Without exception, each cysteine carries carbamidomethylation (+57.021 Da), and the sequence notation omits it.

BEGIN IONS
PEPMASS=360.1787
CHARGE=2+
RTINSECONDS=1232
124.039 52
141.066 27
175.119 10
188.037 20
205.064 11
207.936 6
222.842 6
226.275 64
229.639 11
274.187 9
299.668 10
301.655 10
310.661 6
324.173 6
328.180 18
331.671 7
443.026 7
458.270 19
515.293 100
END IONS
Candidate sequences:
1. GM(+15.99)GPSVR (prob. 99%)
Modified residues: oxidation on M2
Chemical formula: C28H50N10O10S
Share of listed intensity explained: 56%
Backbone bonds with an ion: 5 of 6
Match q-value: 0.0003
Protein match: Acetohydroxy-acid reductoisomerase (CHLRE_10g434750v5, A8IAT4)
Measured neutral mass: 718.343 Da
Labelled peaks: {"b2-CH4SO": 141.066, "y1": 175.119, "b2": 205.064, "y4 2+": 229.639, "y2": 274.187, "y6-CH4SO 2+": 299.668, "precursor-CH4SO 2+": 328.180, "y6 2+": 331.671, "y4": 458.270, "y5": 515.293}

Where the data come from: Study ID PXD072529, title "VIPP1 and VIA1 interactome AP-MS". The study covers Synechocystis sp. PCC 6803 and Chlamydomonas reinhardtii. Conditions of this sample: extract: co-immunoprecipitation eluate, in-gel trypsin digest. Proteolysis: trypsin. Fragmentation by HCD.